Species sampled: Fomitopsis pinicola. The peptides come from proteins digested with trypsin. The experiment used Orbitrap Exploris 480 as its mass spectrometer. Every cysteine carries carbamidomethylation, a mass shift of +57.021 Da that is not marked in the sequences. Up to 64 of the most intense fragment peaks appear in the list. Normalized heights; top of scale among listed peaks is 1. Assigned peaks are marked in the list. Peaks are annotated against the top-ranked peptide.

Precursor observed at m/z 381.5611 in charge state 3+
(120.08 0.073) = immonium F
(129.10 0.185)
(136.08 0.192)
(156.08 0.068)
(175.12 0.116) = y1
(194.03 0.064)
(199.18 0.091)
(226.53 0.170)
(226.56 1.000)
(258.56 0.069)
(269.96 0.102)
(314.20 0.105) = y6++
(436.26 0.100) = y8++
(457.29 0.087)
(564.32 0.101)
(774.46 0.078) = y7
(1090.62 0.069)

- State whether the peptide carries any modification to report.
  No modifications to list.

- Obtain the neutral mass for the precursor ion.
  1141.661 Da, found by subtracting 1.00728 from the m/z and multiplying the difference by 3.

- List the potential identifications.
  TGLPFAVKPGR (99%)

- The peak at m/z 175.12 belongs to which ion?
  The peak at m/z 175.12 is y1: the last residue (R), charge 1+.

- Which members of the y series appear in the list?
  y1, y6, y7 and y8.

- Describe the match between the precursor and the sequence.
  The theoretical value, m/z 381.5609, yields a relative error of +0.6 ppm.

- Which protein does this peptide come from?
  Vacuolar protein sorting-associated protein 13 (FOMPIDRAFT_1113832, S8FSZ5, Fomitopsis schrenkii), residues 2215 to 2225.